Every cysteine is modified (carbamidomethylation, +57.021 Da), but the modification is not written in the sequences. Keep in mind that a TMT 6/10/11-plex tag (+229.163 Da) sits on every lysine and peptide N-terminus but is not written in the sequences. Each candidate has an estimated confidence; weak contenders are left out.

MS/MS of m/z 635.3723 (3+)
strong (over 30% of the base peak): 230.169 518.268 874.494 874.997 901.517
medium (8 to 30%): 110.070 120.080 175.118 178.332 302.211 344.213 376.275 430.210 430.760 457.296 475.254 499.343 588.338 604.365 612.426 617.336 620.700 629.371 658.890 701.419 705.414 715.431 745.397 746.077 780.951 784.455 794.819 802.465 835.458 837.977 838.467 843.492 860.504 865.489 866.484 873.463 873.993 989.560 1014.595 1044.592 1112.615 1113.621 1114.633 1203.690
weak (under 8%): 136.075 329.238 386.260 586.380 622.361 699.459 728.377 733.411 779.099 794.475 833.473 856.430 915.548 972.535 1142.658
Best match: NMLLTLEQEAKR (prob. 99%)
PTMs: only the fixed ones; Molecular formula: C77[13C]8H148N20[15N]2O24S; Calculated mass: 1903.0967 Da; Intensity explained: 34%; Bonds covered: 9 of 11; Species: Homo sapiens
Peak annotations:
175.118 → y1+
230.169 → whole tag
302.211 → y3++
344.213 → b1+
430.760 → y5++
475.254 → b2+
586.380 → y3-NH3+
588.338 → b3+
629.371 → prec-H2O+++
658.890 → y9++
701.419 → b4+
715.431 → y10++
780.951 → y11++
784.455 → b5-H2O+
802.465 → b5+
843.492 → y5-NH3+
860.504 → y5+
865.489 → b11++
915.548 → b6+
972.535 → y6-NH3+
989.560 → y6+
1044.592 → b7+
1203.690 → y8+

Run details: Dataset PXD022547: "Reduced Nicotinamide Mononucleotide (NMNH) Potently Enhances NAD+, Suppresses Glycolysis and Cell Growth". The biological material was derived from Homo sapiens. Proteins extracted in 8 M urea, reduced, alkylated, trypsin digested 14 h, TMT sixplex labelled, pooled, desalted, HPLC fractionated; nano-LC-MS/MS on Orbitrap Fusion Lumos in data-dependent acquisition. Protease used: trypsin. Instrument and fragmentation method: Orbitrap Fusion Lumos, HCD.